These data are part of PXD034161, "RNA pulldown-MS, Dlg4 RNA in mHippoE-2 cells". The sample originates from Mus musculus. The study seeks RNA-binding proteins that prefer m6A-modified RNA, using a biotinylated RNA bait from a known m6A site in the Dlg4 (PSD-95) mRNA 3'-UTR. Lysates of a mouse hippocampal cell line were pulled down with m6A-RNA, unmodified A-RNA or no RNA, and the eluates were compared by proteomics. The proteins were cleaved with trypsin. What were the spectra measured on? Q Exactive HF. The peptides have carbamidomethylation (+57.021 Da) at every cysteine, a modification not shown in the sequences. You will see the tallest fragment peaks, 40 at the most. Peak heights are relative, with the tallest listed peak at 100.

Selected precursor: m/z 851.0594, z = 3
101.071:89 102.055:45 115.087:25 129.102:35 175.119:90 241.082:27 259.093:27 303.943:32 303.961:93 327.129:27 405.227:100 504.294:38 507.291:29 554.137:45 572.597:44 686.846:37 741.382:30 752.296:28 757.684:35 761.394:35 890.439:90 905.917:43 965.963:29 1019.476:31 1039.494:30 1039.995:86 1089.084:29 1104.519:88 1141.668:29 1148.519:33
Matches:
#1 ESQEFLRSPEAEEEEEQVMVR [90%]
Modified residues: none
Formula: C106H167N29O42S
Monoisotopic mass: 2550.1544 Da
Error: +0.8 ppm
Backbone bonds with an ion: 9 of 20
Source protein: Nestin (Nes, Q6P5H2)
Order not fixed by the main ion series: E1-E4, L6-R7, S8-E12, E16-Q17, M19-V20
Identified fragments: immonium Q 101.071, a1 102.055, y1 175.119, b3-H2O 327.129, y3 405.227, y4 504.294, y6 761.394, b7 890.439, y16²⁺ 965.963, y8 1019.476, y17²⁺ 1039.494, y9 1148.519